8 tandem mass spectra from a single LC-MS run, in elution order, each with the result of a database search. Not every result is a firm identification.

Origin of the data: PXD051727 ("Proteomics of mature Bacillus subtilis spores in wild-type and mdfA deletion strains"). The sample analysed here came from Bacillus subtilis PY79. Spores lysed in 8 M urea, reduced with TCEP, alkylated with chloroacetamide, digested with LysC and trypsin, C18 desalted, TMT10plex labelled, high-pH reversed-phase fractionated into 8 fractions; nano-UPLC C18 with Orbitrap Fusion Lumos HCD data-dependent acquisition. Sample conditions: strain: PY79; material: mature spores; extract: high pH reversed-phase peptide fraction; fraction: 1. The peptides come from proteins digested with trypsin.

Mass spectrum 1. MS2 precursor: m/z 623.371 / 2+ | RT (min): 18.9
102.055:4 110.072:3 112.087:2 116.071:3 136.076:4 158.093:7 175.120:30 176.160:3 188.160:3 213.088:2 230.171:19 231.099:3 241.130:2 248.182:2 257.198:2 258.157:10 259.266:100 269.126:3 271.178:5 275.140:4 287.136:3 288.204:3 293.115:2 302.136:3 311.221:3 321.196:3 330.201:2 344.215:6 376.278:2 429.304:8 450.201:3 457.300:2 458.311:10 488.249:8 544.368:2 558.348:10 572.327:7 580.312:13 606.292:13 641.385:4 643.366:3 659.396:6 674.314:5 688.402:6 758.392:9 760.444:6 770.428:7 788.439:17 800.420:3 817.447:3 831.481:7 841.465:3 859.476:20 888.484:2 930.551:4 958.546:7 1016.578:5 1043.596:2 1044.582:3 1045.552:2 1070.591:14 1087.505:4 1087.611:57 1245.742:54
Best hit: (+229.16)-KAETEAVLR
Match confidence: 0.70
Lower-ranked matches: K(+229.16)AETEAVLR 0.30
Localization is not certain.
Peak annotations, assuming the first:
  102.06 Imm-E
  112.09 Imm-R-NH3
  158.09 y1-NH3
  175.12 y1
  230.17 whole tag
  271.18 y2-NH3
  288.20 y2
  302.14 AET internal
  321.20 b4-H2O²⁺
  330.20 b4²⁺
  429.30 b2
  458.31 y4
  558.35 b3
  641.39 b4-H2O
  659.40 b4
  688.40 y6
  760.44 a5
  770.43 b5-H2O
  788.44 b5
  800.42 y7-NH3
  817.45 y7
  831.48 a6
  841.47 b6-H2O
  859.48 b6
  888.48 y8
  930.55 a7
  958.55 b7
  1245.74 parent

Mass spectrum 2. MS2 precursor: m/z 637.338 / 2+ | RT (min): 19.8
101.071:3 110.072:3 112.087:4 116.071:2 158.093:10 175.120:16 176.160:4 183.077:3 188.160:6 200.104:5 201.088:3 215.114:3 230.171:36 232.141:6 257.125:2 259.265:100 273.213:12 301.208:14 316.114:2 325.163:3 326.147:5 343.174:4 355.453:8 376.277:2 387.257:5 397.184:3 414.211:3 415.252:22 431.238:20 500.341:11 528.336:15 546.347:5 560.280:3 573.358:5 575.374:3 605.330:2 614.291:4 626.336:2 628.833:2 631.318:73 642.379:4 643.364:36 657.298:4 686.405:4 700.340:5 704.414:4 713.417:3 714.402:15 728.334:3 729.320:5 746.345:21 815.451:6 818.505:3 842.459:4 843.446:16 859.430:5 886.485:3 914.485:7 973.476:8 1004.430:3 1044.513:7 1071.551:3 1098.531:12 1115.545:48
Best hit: (+229.16)-ANLN(+0.98)AEAQGR
Match confidence: 0.99
Peak annotations:
  101.07 Imm-Q
  112.09 Imm-R-NH3
  158.09 y1-NH3
  175.12 y1
  183.08 AE-H2O internal
  200.10 AQ internal
  201.09 AE internal
  215.11 y2-NH3
  230.17 whole tag
  232.14 y2
  257.13 AQG internal
  273.21 a1
  301.21 b1
  316.11 N(+0.98)AE internal
  343.17 y3-NH3
  387.26 a2
  414.21 y4-NH3
  415.25 b2
  431.24 y4
  500.34 a3
  528.34 b3
  560.28 y5
  614.29 y6-NH3
  626.34 b4-NH3
  628.83 parent-NH3²⁺
  631.32 y6
  643.36 b4
  686.41 a5
  714.40 b5
  728.33 y7-H2O
  729.32 y7-NH3
  746.35 y7
  815.45 a6
  843.45 b6
  859.43 y8
  886.49 a7
  914.49 b7
  973.48 y9

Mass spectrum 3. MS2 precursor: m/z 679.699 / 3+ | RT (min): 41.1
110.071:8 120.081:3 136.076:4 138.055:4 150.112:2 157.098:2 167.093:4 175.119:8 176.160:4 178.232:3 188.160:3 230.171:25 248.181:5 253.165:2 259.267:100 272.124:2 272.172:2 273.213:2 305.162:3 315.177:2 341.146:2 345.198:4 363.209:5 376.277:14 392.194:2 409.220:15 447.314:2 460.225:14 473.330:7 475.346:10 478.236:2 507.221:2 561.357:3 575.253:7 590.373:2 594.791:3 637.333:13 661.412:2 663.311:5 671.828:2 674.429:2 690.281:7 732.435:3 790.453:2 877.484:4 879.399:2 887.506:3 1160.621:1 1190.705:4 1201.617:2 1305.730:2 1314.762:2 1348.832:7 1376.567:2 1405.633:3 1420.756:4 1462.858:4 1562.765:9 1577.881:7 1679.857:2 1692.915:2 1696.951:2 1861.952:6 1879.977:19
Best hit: (+229.16)-DN(+0.98)N(+0.98)DIK(+229.16)SEADVK(+229.16)
Match confidence: 0.99
Peak annotations:
  230.17 whole tag
  345.20 b1
  376.28 y1
  460.23 b2
  475.35 y2
  575.25 b3
  590.37 y3
  661.41 y4
  690.28 b4
  790.45 y5
  877.48 y6
  1160.62 b6
  1462.86 y9
  1562.77 b10
  1577.88 y10
  1692.92 y11

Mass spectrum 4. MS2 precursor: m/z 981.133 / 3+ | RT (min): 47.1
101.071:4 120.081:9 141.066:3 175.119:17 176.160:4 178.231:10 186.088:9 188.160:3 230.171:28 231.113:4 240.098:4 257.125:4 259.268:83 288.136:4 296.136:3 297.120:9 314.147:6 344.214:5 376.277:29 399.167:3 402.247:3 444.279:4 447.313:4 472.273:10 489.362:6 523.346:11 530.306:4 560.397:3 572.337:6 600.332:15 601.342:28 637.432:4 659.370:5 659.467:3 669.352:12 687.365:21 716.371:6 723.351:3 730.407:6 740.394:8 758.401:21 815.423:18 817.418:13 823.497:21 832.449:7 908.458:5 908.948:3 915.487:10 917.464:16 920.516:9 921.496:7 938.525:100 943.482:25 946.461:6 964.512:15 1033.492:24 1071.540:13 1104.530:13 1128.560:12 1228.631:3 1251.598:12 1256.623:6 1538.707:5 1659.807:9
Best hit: (+229.16)-NQQSAGQQGQFGTEFASETDAQQVR
Match confidence: 0.99
Peak annotations:
  101.07 Imm-Q
  120.08 Imm-F
  175.12 y1
  186.09 GQ internal
  230.17 whole tag
  257.13 QQ internal
  314.15 GQQ internal
  344.21 b1
  402.25 y3
  444.28 a2
  472.27 b2
  530.31 y4
  572.34 a3
  600.33 b3
  601.34 y5
  659.37 a4
  669.35 b4-H2O
  687.37 b4
  716.37 y6
  730.41 a5
  740.39 b5-H2O
  758.40 b5
  815.42 b6
  817.42 y7
  915.49 a7
  943.48 b7
  946.46 y8
  1033.49 y9
  1071.54 b8
  1104.53 y10
  1128.56 b9
  1228.63 a10
  1251.60 y11
  1256.62 b10
  1538.71 y14

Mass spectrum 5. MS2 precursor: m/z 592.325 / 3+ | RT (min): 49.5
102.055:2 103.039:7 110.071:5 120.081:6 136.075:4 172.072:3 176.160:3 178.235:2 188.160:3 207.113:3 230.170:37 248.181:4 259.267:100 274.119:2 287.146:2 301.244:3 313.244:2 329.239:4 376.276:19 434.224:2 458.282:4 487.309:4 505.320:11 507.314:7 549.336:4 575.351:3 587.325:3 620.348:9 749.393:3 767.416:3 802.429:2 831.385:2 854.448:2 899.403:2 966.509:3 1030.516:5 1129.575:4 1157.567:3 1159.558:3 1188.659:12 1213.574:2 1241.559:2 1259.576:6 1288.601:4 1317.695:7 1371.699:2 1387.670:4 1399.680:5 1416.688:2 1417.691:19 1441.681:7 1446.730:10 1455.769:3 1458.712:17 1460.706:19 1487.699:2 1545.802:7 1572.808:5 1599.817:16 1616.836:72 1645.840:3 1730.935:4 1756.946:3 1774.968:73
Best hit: no peptide assigned

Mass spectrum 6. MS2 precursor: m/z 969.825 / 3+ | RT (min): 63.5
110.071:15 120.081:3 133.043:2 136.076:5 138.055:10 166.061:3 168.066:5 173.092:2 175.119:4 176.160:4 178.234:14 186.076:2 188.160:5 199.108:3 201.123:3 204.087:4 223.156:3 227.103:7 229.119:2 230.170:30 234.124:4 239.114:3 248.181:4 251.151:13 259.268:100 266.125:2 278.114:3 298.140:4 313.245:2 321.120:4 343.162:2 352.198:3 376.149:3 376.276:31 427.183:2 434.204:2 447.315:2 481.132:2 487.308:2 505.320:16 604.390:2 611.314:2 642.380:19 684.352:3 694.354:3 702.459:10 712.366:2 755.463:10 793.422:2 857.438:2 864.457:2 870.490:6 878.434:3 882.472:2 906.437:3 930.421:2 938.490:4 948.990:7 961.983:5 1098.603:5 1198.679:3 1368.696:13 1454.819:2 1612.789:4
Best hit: IHTSTATVAC(+57.02)LPEAEEVEVDIHEK(+229.16)
Match confidence: 0.90
Peak annotations:
  110.07 Imm-H
  133.04 Imm-C(cam)
  223.16 a2
  230.17 whole tag
  251.15 b2
  298.14 PEA internal
  352.20 b3
  376.28 y1
  427.18 PEAE internal
  487.31 y2-H2O
  505.32 y2
  611.31 b6
  642.38 y3
  694.35 b7-H2O
  712.37 b7
  755.46 y4
  793.42 b8-H2O
  864.46 b9-H2O
  870.49 y5
  882.47 b9
  1098.60 y7

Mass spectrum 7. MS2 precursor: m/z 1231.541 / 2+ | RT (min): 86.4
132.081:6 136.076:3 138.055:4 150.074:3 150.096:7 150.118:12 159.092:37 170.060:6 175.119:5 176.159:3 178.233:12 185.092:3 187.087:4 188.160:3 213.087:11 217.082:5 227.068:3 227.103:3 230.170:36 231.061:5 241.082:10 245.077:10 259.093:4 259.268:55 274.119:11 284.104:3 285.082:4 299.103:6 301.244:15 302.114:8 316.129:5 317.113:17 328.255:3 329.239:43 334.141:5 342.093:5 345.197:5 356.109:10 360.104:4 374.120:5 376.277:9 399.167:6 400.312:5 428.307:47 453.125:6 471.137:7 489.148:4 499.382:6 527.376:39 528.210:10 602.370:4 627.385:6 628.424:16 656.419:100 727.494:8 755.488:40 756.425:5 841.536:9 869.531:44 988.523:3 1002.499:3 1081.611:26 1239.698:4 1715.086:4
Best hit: (+229.16)-VVVEVNPDWEEDDEEDWE
Match confidence: 0.90
Peak annotations:
  159.09 Imm-W
  185.09 PD-CO internal
  213.09 PD internal
  217.08 ED-CO internal
  227.07 ED-H2O internal
  230.17 whole tag
  231.06 DD internal
  241.08 EE-H2O internal
  245.08 ED internal
  259.09 EE internal
  274.12 DW-CO internal
  301.24 a1
  302.11 DW internal
  316.13 y2-H2O
  329.24 b1
  334.14 y2
  342.09 EDD-H2O internal
  356.11 EED-H2O internal
  360.10 EDD internal
  374.12 EED internal
  399.17 PDW internal
  400.31 a2
  428.31 b2
  489.15 EEDD internal
  499.38 a3
  527.38 b3
  528.21 PDWE internal
  628.42 a4
  656.42 b4
  727.49 a5
  755.49 b5
  841.54 a6
  869.53 b6
  1081.61 b8

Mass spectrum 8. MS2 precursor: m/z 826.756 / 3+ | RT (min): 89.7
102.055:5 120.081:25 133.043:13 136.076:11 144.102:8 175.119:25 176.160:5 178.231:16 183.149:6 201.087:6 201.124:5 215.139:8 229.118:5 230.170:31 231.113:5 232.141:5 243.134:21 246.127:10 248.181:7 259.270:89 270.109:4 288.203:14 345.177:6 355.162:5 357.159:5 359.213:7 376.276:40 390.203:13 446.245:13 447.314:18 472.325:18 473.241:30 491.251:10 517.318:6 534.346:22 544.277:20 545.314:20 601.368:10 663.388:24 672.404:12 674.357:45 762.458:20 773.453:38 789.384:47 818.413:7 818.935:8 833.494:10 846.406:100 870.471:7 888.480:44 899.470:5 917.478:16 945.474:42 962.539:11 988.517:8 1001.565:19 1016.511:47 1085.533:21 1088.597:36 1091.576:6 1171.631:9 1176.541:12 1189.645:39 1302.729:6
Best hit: (+229.16)-ESVEN(+0.98)GVAC(+57.02)LTSLDTAEAILR
Match confidence: 0.99
Peak annotations:
  102.06 Imm-E
  133.04 Imm-C(cam)
  175.12 y1
  201.09 AE internal
  201.12 SL internal
  215.14 LT internal
  229.12 VE internal
  230.17 whole tag
  288.20 y2
  359.21 b1
  446.25 b2
  472.33 y4
  517.32 a3
  545.31 b3
  601.37 y5
  672.40 y6
  674.36 b4
  773.45 y7
  789.38 b5
  818.41 a6
  846.41 b6
  870.47 y8-H2O
  888.48 y8
  917.48 a7
  945.47 b7
  988.52 a8
  1001.57 y9
  1016.51 b8
  1088.60 y10
  1171.63 y11-H2O
  1176.54 b9
  1189.65 y11
  1302.73 y12